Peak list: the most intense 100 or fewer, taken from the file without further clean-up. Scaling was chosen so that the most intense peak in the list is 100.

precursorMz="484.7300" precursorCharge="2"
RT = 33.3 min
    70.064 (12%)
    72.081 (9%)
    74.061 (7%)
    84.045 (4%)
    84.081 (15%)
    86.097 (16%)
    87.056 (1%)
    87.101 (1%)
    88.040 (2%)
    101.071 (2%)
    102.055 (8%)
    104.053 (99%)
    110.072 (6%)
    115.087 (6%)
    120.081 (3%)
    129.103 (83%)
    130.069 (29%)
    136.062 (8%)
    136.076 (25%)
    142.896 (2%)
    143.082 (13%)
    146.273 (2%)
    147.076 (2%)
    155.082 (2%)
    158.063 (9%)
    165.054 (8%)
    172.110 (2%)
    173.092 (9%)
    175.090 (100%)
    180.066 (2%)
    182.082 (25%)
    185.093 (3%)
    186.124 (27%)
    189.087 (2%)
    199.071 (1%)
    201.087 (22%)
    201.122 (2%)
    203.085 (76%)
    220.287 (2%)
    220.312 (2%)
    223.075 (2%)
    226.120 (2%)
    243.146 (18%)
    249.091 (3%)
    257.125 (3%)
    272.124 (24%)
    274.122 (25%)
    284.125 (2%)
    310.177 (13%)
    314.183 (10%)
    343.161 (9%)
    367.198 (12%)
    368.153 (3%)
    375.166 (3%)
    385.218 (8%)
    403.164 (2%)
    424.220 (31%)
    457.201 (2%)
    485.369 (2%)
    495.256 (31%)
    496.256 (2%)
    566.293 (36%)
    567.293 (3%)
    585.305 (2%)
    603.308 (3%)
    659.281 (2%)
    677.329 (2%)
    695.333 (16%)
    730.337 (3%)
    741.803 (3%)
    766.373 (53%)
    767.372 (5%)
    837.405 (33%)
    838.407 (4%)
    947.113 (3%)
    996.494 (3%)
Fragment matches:
182.08  y1 +Y
310.18  y2 +K
367.20  y3 +G
424.22  y4 +G
495.26  y5 +A
566.29  y6 +A
695.33  y7 +E
766.37  y8 +A
837.41  y9 +A
203.09  b2 +MA
274.12  b3 +A
403.16  b4 +E
659.28  b8
677.33  y7-H2O
175.09  a2
115.09  int. AA-CO
143.08  int. AA
173.09  int. AE-CO
186.12  int. GK
201.09  int. AE
243.15  int. GGK
257.13  int. AAGG
272.12  int. AAE
314.18  int. AGGK
343.16  int. AAEA
84.05  E-H2O immonium
84.08  K-NH3 immonium
102.06  E immonium
104.05  M immonium
136.08  Y immonium
496.26  y5 M+1
567.29  y6 M+1
767.37  y8 M+1
838.41  y9 M+1
ID: MAAEAAGGKY - 99%
Elemental formula: C41H65N11O14S | Bond coverage: 9 of 9 | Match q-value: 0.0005 | Order not fixed by the main ion series: none

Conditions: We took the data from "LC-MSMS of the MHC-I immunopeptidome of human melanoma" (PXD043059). The biological source of the sample is Homo sapiens. Sample conditions: extract: MHC class I immunoprecipitated peptides. The peptides went into the measurement without being digested by a protease. Spectrometer: orbitrap.